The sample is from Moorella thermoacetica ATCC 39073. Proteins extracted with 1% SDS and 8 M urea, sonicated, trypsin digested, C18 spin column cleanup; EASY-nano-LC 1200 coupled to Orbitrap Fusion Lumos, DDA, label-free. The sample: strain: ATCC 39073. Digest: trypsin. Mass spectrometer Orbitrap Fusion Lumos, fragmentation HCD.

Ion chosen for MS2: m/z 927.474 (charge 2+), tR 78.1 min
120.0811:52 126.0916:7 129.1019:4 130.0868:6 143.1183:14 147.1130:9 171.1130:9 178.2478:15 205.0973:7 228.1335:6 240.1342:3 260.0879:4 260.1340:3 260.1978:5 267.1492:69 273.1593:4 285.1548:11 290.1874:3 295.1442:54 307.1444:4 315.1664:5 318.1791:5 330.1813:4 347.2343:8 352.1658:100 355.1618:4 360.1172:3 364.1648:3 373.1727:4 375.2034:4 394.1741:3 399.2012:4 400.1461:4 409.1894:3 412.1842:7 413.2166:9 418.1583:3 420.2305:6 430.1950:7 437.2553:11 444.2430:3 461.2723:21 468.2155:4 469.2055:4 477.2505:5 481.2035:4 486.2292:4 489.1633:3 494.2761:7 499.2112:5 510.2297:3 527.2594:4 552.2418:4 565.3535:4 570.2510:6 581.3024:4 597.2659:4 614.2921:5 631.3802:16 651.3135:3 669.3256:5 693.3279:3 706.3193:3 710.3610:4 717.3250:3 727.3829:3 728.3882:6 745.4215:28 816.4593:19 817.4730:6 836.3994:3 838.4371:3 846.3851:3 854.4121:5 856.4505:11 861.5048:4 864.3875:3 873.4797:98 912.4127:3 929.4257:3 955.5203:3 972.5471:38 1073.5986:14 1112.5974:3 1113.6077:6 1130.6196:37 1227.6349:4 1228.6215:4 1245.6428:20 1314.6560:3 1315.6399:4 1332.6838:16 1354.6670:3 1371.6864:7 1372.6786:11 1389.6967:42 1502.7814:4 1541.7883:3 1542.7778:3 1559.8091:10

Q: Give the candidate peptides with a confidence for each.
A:
  FFGLGSDGTVGANK(ac)NSIK	0.90

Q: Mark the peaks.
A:
120.0811: imm(F)
126.0916: imm(K(ac)-NH3)
129.1019: y1-H2O
130.0868: y1-NH3
143.1183: imm(K(ac))
147.1130: y1
171.1130: internal-GL
205.0973: internal-FG
228.1335: internal-GLG
260.0879: internal-GSD
260.1978: y2
267.1492: a2
285.1548: internal-NK(ac)
295.1442: b2
315.1664: internal-NSI
318.1791: internal-FGL
352.1658: b3
373.1727: internal-LGSD
375.2034: internal-FGLG
399.2012: internal-NK(ac)N
413.2166: internal-GANK(ac)
444.2430: y4-NH3
461.2723: y4
486.2292: internal-NK(ac)NS
631.3802: y5
706.3193: b7-H2O
728.3882: y6-NH3
745.4215: y6
816.4593: y7
856.4505: y8-NH3
864.3875: b9-H2O
873.4797: y8
955.5203: y9-NH3
972.5471: y9
1073.5986: y10
1112.5974: y11-H2O
1130.6196: y11
1227.6349: y12-H2O
1228.6215: y12-NH3
1245.6428: y12
1314.6560: y13-H2O
1315.6399: y13-NH3
1332.6838: y13
1371.6864: y14-H2O
1372.6786: y14-NH3
1389.6967: y14
1502.7814: y15
1541.7883: y16-H2O
1542.7778: y16-NH3
1559.8091: y16

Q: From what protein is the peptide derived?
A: Pyruvate:ferredoxin oxidoreductase (Moth_0064, Q2RMD6), residues 419 to 436 (other genes whose proteins hold it: 1).